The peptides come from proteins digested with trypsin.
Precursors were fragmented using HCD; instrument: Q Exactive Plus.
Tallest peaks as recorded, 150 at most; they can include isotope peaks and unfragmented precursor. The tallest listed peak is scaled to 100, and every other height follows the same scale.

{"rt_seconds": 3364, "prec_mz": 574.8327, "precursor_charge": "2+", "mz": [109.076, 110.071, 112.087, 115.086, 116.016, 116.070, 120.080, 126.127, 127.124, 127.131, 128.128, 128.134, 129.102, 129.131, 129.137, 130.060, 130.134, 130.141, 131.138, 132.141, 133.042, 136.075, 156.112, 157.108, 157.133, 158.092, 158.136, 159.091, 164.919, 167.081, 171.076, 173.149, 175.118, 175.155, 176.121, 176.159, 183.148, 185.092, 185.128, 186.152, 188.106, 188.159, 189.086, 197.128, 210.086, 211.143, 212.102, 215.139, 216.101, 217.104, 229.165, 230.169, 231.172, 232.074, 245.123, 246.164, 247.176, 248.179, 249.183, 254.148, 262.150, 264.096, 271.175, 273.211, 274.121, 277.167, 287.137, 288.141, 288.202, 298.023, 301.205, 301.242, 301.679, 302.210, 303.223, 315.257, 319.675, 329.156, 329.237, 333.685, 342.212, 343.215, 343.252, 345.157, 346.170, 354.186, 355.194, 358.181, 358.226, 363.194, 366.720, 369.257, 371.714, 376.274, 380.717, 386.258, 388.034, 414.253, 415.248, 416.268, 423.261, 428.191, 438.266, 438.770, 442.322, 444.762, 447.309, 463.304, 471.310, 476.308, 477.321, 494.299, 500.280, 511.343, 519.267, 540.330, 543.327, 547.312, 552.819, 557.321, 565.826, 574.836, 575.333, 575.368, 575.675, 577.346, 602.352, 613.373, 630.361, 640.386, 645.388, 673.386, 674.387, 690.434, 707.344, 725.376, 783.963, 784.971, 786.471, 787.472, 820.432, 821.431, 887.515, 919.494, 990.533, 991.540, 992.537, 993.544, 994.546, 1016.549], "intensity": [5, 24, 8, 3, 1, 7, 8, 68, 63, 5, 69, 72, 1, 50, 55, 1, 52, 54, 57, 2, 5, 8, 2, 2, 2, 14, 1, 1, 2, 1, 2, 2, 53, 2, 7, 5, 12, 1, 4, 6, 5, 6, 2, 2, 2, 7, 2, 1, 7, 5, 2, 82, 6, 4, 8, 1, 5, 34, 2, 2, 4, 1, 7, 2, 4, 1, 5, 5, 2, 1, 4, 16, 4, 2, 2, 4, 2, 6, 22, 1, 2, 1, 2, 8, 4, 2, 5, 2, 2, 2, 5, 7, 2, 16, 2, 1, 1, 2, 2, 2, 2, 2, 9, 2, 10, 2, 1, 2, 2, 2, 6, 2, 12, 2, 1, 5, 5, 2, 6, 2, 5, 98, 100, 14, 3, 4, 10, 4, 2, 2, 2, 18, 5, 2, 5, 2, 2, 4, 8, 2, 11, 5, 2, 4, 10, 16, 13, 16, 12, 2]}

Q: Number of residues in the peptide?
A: 8 residues in total.

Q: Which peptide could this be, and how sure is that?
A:
* [TMT6plex]-VIC[Carbamidomethyl]ALTSR, probability 99%

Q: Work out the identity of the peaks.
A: 175.118 [y1], 262.150 [y2], 363.194 [y3], 547.312 [y5], 707.344 [y6], 820.432 [y7], 329.237 [b1], 442.322 [b2], 602.352 [b3], 673.386 [b4], 786.471 [b5], 887.515 [b6], 157.108 [y1-H2O], 158.092 [y1-NH3], 245.123 [y2-NH3], 346.170 [y3-NH3], 301.242 [a1], 645.388 [a4], 565.826 [precursor-H2O++], 574.836 [precursor++], 345.157 [internal-IC[Carbamidomethyl]A], 112.087 [immonium R-NH3], 133.042 [immonium C(cam)], 230.169 [whole tag], 126.127 [tag reporter], 127.124 [tag reporter], 127.131 [tag reporter], 128.128 [tag reporter], 128.134 [tag reporter], 129.131 [tag reporter], 129.137 [tag reporter], 130.134 [tag reporter], 130.141 [tag reporter], 131.138 [tag reporter], 132.141 [tag reporter isotope], 176.121 [y1 isotope], 231.172 [whole tag isotope], 575.333 [precursor++ isotope], 674.387 [b4 isotope], 787.472 [b5 isotope], 821.431 [y7 isotope]

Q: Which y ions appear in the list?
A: y1, y2, y3, y5, y6 and y7.

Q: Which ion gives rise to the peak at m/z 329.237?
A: m/z 329.237 is b1: the first residue (V), charge 1+.

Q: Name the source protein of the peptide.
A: Ral GTPase-activating protein subunit beta (Ralgapb, Q8BQZ4), residues 240 to 247.